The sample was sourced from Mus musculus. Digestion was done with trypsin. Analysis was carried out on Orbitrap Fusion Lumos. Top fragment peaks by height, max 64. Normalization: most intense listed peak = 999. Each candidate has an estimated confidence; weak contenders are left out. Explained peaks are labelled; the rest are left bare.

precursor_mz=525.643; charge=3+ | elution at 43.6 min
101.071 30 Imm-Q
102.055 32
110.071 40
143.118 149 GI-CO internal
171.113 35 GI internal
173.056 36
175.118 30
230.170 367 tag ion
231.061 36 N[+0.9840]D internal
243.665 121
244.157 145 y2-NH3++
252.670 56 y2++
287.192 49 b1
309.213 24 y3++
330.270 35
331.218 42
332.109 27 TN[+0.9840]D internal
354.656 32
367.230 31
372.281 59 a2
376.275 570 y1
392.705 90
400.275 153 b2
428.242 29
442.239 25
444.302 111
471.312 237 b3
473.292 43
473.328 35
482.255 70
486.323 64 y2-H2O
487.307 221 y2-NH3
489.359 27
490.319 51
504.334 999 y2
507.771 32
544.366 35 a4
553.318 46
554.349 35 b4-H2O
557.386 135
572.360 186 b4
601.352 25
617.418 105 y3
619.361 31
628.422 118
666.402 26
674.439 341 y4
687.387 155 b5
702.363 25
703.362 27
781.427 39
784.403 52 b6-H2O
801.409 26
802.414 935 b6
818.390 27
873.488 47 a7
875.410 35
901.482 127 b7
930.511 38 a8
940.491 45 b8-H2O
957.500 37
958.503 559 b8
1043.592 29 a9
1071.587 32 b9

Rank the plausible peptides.
[+229.1629]-GIATN[+0.9840]DVGIQK[+229.1629] (99%)

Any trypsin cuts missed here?
No missed cleavages.

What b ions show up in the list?
b1, b2, b3, b4, b5, b6, b7, b8 and b9.

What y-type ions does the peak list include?
y1, y2, y3 and y4.